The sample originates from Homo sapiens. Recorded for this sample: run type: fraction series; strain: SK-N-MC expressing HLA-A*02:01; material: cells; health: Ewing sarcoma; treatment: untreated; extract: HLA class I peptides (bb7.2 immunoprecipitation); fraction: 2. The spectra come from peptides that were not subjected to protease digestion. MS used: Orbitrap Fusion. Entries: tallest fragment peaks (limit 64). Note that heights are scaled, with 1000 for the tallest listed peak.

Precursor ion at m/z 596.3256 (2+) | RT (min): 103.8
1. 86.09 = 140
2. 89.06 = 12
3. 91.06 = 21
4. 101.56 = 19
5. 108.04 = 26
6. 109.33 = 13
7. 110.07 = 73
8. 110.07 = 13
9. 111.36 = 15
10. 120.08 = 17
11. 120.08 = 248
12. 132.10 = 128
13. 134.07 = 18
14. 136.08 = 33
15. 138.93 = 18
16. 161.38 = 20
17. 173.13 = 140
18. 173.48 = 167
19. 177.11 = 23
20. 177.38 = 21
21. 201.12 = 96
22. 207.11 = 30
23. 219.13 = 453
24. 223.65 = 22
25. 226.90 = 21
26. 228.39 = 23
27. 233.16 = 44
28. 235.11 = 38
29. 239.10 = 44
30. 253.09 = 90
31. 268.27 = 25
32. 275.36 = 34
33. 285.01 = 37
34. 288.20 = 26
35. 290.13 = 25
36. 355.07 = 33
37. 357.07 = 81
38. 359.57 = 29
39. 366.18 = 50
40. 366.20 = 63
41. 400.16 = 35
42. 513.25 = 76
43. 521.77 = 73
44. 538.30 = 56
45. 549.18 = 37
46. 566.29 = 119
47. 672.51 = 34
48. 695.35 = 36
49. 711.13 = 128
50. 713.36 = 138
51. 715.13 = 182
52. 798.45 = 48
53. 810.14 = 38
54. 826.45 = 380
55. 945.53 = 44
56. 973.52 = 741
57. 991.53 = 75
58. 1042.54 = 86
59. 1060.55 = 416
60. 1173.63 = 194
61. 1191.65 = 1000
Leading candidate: TVIHDFLFSL
Reliability: 99%
Other contenders: nothing close
Elemental formula: C58H86N12O15; Calculated mass: 1190.6336 Da; Precursor mass error: +2.6 ppm; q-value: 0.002; Species: Homo sapiens; Precursor neutral mass: 1190.637 Da
What each peak is: 86.09 = immonium L/I; 110.07 = immonium H; 120.08 = immonium F; 132.10 = y1; 173.13 = a2; 201.12 = b2; 207.11 = FS-CO internal; 219.13 = y2; 235.11 = FS internal; 253.09 = HD internal; 366.18 = IHD internal; 366.20 = y3; 400.16 = HDF internal; 513.25 = IHDF internal; 521.77 = b9-H2O++; 538.30 = a5; 566.29 = b5; 695.35 = b6-H2O; 713.36 = b6; 798.45 = a7; 826.45 = b7; 973.52 = b8; 991.53 = y8; 1042.54 = b9-H2O; 1060.55 = b9; 1191.65 = prec